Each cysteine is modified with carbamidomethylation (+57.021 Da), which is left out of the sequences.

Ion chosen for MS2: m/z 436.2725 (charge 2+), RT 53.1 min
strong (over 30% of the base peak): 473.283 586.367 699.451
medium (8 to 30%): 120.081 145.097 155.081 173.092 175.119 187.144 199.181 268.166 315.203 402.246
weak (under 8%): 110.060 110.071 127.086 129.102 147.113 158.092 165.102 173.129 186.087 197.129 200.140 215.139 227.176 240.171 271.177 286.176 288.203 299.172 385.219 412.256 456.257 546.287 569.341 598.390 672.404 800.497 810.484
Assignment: ATLIANIR (almost certain, 99%)
Mods: none | Monoisotopic mass: 870.5287 Da | Precursor error: +2.0 ppm | Cleavages seen: 7 of 7 | Precursor neutral mass: 870.530 Da | Residues whose order the peaks leave open: none
Fragment assignments: a2 145.097, b2-H2O 155.081, y1-NH3 158.092, b2 173.092, y1 175.119, internal-AN 186.087, internal-TL-CO 187.144, internal-TL-H2O 197.129, internal-LI-CO 199.181, internal-TL 215.139, internal-LI 227.176, b3-H2O 268.166, y2-NH3 271.177, b3 286.176, y2 288.203, internal-IAN 299.172, y3-NH3 385.219, y3 402.246, internal-LIAN 412.256, y4-NH3 456.257, y4 473.283, y5-NH3 569.341, y5 586.367, y6 699.451, y7 800.497

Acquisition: Proteins were subjected to digestion with trypsin. Which instrument and fragmentation? Orbitrap Exploris 480 and HCD.